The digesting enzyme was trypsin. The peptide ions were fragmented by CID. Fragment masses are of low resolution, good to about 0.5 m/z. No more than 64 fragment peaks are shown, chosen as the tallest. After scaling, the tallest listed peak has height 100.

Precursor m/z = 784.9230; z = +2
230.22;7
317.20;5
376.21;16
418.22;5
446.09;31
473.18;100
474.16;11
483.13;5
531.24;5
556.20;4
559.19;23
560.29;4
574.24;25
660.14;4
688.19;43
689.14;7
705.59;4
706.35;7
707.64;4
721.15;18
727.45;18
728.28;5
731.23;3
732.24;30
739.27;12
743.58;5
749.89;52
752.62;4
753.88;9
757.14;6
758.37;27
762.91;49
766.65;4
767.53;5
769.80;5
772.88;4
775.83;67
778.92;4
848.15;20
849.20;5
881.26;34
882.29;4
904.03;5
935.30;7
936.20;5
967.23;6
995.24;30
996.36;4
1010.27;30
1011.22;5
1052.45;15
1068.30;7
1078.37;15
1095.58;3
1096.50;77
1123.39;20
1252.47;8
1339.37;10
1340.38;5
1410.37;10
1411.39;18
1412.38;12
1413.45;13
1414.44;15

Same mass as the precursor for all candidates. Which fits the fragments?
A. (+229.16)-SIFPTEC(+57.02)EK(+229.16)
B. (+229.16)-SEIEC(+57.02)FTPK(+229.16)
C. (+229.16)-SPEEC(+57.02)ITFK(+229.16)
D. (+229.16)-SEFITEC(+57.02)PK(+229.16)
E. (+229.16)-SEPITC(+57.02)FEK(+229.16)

Answer: B ((+229.16)-SEIEC(+57.02)FTPK(+229.16)). Looking at matched b and y ions, we get 5 for A, 15 for B, 3 for C, 9 for D and 6 for E.

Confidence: 99%
Fragment matches:
376.21,y1
473.18,y2
574.24,y3
721.15,y4
881.26,y5
1010.27,y6
1123.39,y7
1252.47,y8
446.09,b2
559.19,b3
688.19,b4
848.15,b5
995.24,b6
1096.50,b7
556.20,y3-18
1078.37,b7-18
418.22,a2
531.24,a3
660.14,a4
967.23,a6
1068.30,a7
775.83,p-18^2
474.16,y2 M+1
560.29,b3 M+1
689.14,b4 M+1
849.20,b5 M+1
882.29,y5 M+1
996.36,b6 M+1
1011.22,y6 M+1